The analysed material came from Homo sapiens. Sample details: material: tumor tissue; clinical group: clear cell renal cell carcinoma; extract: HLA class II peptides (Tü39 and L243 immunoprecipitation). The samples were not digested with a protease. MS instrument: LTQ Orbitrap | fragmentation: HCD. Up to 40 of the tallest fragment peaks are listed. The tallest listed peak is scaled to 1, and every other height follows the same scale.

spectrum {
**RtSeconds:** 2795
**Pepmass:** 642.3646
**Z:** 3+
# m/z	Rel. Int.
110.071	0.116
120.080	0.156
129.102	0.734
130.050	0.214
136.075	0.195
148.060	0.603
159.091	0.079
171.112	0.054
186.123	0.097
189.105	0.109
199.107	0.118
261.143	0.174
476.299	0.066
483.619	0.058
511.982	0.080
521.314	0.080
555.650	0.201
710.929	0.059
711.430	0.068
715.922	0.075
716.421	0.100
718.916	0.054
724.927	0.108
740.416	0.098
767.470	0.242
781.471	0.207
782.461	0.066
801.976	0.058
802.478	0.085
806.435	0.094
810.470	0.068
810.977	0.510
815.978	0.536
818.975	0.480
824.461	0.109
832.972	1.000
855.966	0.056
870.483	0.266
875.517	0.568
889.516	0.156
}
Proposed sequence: GKKLRVFVYRNSLCIE [high, 90%]
Mods: none | Calculated monoisotopic mass: 1924.0717 Da | Precursor mass error: +0.2 ppm | Intensity explained: 43% | Protein's organism: Homo sapiens | Neutral mass: 1924.072 Da | Order taken from the database: G1-K2, L4-S12
Marked peaks:
* 120.080 = imm F
* 130.050 = y1-H2O
* 136.075 = imm Y
* 148.060 = y1
* 186.123 = b2
* 261.143 = y2
* 715.922 = b12-H2O 2+
* 716.421 = b12-H2O 2+ 13C
* 724.927 = b12 2+
* 781.471 = b13 2+
* 806.435 = y13 2+
* 824.461 = b14-NH3 2+
* 832.972 = b14 2+
* 870.483 = y14 2+
* 889.516 = b15 2+